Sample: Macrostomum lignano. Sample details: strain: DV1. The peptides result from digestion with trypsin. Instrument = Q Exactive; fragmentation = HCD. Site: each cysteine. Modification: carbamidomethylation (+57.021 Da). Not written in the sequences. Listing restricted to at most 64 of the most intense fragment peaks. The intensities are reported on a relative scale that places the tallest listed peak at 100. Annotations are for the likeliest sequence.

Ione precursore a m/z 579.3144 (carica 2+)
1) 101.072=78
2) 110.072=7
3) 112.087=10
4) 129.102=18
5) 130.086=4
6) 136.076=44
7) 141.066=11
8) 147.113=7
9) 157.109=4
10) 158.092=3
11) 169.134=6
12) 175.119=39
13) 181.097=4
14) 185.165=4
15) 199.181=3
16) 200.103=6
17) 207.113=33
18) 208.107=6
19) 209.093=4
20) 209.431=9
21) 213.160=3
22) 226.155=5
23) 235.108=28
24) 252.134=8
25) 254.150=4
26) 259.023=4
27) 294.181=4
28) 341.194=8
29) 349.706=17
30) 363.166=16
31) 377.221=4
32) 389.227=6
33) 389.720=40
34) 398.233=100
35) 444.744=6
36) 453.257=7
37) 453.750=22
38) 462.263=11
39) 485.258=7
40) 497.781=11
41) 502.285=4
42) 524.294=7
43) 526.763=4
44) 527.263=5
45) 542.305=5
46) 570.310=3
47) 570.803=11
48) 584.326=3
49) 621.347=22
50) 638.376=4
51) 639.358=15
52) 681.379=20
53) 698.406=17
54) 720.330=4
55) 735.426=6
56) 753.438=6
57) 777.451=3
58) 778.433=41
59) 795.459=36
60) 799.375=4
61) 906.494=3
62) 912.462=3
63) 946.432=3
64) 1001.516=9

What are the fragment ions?
- Imm-Q, 101.07
- Imm-R-NH3, 112.09
- Imm-Y, 136.08
- y1-H2O, 157.11
- y1-NH3, 158.09
- y1, 175.12
- int. AQ, 200.10
- a2, 207.11
- b2, 235.11
- int. PVG, 254.15
- int. PPV, 294.18
- y6-NH3++, 341.19
- y6++, 349.71
- b3, 363.17
- y7-NH3++, 389.72
- y7++, 398.23
- y8-NH3++, 453.75
- y8++, 462.26
- y4-NH3, 485.26
- y9++, 497.78
- y4, 502.29
- int. PVGNR, 524.29
- parent-H2O++, 570.31
- parent-NH3++, 570.80
- y5-NH3, 584.33
- int. PPVGNR, 621.35
- y6-NH3, 681.38
- y6, 698.41
- y7-NH3, 778.43
- y7, 795.46
- y8-NH3, 906.49

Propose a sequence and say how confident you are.
YAQPPVGNRR
Posterior probability: 99%

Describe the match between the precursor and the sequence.
Calculated m/z: 579.3123; error: +3.5 ppm.

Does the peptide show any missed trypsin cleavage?
The sequence shows 1: after R9.